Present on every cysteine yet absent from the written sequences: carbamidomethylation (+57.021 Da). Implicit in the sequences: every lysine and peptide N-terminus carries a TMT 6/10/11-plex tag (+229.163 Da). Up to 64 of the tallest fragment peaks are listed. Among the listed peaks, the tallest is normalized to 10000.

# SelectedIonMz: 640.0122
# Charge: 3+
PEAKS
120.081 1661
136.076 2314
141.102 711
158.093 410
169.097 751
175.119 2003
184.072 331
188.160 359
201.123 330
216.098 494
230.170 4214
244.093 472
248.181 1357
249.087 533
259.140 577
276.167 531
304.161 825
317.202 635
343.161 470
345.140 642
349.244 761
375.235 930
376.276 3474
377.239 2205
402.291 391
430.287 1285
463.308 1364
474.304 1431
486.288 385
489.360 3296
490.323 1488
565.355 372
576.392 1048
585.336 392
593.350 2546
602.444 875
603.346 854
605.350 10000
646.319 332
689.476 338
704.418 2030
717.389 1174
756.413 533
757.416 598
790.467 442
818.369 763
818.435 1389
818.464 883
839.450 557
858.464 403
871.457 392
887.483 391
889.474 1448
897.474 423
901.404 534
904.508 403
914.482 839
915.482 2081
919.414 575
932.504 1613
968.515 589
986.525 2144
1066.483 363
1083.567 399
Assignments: 376.276 y1; 463.308 y2; 576.392 y3; 689.476 y4; 486.288 b3; 646.319 b4; 818.369 b6; 919.414 b7; 1066.483 b8; 901.404 b7-H2O; 120.081 imm F; 136.076 imm Y; 230.170 whole tag
Likeliest peptide: QGACGDTFYIISK 0.99
Elemental formula: C80[13C]8H138N18[15N]2O25S | Calculated monoisotopic mass: 1917.0072 Da | Error: +4.0 ppm | Matched intensity: 23% | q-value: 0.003 | Order not fixed by the main ion series: Q1-A3, G5-D6

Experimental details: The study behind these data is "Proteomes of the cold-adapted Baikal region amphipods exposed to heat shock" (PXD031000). The sample: organism: Eulimnogammarus cyaneus; material: whole body; mixed conditions: heat shock (24.6 °C, 24 h), control 6 °C before and after exposition, pooled reference. Cleaved with trypsin. Instrument: Q Exactive. Fragment m/z values are singly charged equivalents where a charge could be assigned, and as recorded otherwise.